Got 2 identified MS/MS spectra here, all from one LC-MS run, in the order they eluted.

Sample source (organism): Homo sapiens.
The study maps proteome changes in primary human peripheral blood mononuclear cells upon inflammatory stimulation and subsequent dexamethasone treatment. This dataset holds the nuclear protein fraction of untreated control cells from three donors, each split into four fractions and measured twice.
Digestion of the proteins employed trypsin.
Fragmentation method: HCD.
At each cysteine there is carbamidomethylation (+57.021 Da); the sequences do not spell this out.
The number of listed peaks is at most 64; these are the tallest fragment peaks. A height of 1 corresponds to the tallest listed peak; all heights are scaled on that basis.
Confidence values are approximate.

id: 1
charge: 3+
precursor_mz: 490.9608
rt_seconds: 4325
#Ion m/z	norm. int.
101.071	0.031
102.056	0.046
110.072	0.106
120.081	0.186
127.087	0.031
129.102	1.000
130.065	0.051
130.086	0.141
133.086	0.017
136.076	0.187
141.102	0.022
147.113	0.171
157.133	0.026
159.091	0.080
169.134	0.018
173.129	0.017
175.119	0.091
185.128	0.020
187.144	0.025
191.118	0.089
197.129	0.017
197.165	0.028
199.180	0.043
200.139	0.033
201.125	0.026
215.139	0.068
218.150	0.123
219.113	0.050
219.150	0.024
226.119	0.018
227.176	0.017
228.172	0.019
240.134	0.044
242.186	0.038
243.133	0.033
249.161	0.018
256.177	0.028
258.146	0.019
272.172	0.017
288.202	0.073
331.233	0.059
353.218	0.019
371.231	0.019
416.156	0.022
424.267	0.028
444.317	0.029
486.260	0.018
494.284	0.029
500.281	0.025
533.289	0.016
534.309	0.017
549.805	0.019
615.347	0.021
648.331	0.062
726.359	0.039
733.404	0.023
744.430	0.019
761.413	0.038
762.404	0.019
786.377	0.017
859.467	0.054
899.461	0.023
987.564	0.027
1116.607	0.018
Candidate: LKLEKDNWLLAK - very high, 99%
PTMs: none
Matched intensity: 54%
Fragment annotation: {"immonium E": 102.056, "y1-H2O": 129.102, "y1-NH3": 130.086, "y1": 147.113, "immonium W": 159.091, "b3-H2O^2": 169.134, "y2-H2O": 200.139, "y2-NH3": 201.125, "y2": 218.150, "y2 M+1": 219.150, "b2": 242.186, "y3": 331.233, "internal KLE-H2O": 353.218, "internal KLE": 371.231, "internal DNW": 416.156, "y4": 444.317, "y8^2": 494.284, "y9-H2O^2": 549.805, "y10^2": 615.347, "y7": 859.467, "y8": 987.564, "y9": 1116.607}

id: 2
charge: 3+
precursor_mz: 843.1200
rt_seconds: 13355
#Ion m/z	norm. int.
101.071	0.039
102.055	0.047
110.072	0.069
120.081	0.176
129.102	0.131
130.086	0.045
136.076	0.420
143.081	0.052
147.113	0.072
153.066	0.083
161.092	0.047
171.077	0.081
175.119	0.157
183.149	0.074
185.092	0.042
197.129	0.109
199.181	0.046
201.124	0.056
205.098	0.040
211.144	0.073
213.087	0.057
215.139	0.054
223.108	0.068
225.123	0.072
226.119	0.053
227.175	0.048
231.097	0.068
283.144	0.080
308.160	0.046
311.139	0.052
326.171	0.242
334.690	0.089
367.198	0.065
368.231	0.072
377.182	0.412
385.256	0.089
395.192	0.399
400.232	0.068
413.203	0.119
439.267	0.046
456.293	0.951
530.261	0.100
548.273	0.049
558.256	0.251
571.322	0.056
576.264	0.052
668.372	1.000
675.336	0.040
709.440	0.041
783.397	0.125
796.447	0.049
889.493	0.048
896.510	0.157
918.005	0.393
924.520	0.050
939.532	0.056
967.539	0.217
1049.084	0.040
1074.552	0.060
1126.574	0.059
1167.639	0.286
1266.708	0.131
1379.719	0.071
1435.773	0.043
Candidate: Q[Deamidated]LTSYVGSVRPLVTELDPDAPIR - high, 95%
PTMs: deamidation on Q1
Matched intensity: 59%
Fragment annotation: {"a1": 102.055, "immonium Y": 136.076, "y1": 175.119, "internal PL-CO": 183.149, "internal DP-CO": 185.092, "internal VT": 201.124, "internal PL": 211.144, "internal DP": 213.087, "a2": 215.139, "b2-H2O": 225.123, "internal TE": 231.097, "b3-H2O": 326.171, "y6^2": 334.690, "y3-NH3": 368.231, "y3": 385.256, "internal GSVR": 400.232, "b4-H2O": 413.203, "y4-NH3": 439.267, "y4": 456.293, "y5": 571.322, "b5-H2O": 576.264, "y6": 668.372, "b6-H2O": 675.336, "y7": 783.397, "y14^2": 796.447, "y16^2": 889.493, "y17^2": 918.005, "y18^2": 967.539, "b10-H2O": 1074.552, "y10": 1126.574, "y13": 1435.773}